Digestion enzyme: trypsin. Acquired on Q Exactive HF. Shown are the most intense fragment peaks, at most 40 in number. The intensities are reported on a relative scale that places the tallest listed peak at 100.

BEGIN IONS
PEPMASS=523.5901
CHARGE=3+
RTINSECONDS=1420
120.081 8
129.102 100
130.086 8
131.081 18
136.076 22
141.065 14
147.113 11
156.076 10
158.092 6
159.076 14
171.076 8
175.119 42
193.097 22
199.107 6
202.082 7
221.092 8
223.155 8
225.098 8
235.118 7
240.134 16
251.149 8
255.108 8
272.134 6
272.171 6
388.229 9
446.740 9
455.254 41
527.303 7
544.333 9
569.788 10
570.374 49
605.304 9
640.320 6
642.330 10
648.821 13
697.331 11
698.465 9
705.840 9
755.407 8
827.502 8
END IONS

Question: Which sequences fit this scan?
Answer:
1. GTNSANDHLDRVNR, 0.99

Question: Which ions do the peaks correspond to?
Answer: 131.08: a2, 141.07: b2-H2O, 158.09: y1-NH3, 159.08: b2, 175.12: y1, 202.08: int(NS), 223.16: int(HL-CO), 251.15: int(HL), 255.11: b3-H2O, 272.13: y2-NH3, 388.23: y3, 446.74: y7-NH3^2, 455.25: y7^2, 527.30: y4-NH3, 544.33: y4, 569.79: y9^2, 605.30: y10^2, 642.33: y5-NH3, 648.82: y11^2, 697.33: y12-NH3^2, 705.84: y12^2, 755.41: y6-NH3

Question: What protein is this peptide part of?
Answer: Uncharacterized protein (IFM60648_00421, A0ABQ0ZRR6, Aspergillus lentulus), residues 73 to 86; it is shared, with other genes numbering 1.